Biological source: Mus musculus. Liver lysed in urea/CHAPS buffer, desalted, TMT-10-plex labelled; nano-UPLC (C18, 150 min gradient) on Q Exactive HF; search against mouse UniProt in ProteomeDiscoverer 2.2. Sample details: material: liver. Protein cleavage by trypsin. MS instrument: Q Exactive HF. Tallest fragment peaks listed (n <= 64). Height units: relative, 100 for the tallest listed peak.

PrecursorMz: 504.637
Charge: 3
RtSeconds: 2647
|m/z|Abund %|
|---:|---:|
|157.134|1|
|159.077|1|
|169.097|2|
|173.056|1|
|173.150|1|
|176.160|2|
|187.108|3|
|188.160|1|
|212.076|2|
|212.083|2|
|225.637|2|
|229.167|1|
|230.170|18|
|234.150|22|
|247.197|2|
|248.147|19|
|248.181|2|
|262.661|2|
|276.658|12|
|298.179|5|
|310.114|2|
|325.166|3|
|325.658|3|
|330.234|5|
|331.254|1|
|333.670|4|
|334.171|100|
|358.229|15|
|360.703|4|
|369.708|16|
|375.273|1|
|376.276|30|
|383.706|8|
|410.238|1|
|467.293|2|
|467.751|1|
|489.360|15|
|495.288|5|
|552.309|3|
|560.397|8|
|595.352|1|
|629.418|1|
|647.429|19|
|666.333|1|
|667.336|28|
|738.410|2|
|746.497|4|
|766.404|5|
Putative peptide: (+229.16)-QHGDVVSAIK(+229.16) (prob. 99%)
Mods: a TMT 6/10/11-plex tag on the N-terminus and a TMT 6/10/11-plex tag on K10; Molecular formula: C61[13C]8H116N16[15N]2O19; Calculated mass: 1510.8873 Da; Share of listed intensity explained: 80%; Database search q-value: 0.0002; Protein's organism: Mus musculus; Order not shown by the fragments: none
Peak identities: SA internal 159.077; VS-18 internal 169.097; GD internal 173.056; VS internal 187.108; intact tag 230.170; b2^2+ 248.147; b3^2+ 276.658; HGD internal 310.114; b4-18^2+ 325.166; b4-17^2+ 325.658; a1 330.234; b4^2+ 334.171; b1 358.229; y1 376.276; b5^2+ 383.706; a2 467.293; b7-18^2+ 467.751; y2 489.360; b2 495.288; b3 552.309; y3 560.397; y4-18 629.418; y4 647.429; b4 667.336; a5 738.410; y5 746.497; b5 766.404